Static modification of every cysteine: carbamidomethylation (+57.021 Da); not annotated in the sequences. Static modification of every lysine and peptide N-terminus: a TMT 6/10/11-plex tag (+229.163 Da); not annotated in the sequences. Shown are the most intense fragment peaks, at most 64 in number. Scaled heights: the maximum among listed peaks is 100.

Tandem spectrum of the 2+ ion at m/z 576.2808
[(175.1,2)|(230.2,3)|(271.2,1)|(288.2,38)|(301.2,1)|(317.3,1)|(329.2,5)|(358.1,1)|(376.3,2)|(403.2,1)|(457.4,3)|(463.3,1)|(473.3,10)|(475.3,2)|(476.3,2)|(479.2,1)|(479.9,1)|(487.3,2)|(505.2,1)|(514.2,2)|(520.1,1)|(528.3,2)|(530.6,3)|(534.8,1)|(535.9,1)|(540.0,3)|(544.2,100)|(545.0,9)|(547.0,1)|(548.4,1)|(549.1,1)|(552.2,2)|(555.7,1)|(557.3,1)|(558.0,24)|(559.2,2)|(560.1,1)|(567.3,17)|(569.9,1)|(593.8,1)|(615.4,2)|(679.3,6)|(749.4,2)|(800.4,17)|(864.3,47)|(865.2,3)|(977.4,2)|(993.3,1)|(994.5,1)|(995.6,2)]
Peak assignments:
  288.2 y2
  679.3 y5
  473.3 b3
  749.4 b5
  864.3 b6
  567.3 prec-H2O²⁺
  865.2 b6+i
Possible identities:
1. GADM[Oxidation]EDLR (confidence 99%)
Molecular formula: C43[13C]4H79N12[15N]O18S | Mass error: -1.8 ppm | Share of listed intensity explained: 36% | Backbone bonds with an ion: 3 of 7 | Termini: one end was not made by the enzyme

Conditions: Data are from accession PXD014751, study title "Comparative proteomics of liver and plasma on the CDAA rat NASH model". The sample was sourced from Rattus norvegicus. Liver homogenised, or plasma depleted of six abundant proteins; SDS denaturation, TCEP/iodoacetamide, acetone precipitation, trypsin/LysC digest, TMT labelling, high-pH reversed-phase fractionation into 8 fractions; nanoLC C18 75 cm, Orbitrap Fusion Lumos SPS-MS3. Conditions of this sample: strain: Han Wistar (RjHan:WI); time: 12 weeks on diet; diet: CDAA and CSAA animals mixed in one TMT plex. Protease used: trypsin. Measured on Orbitrap Fusion Lumos (CID). MS2 resolution: low (0.5 m/z tolerance).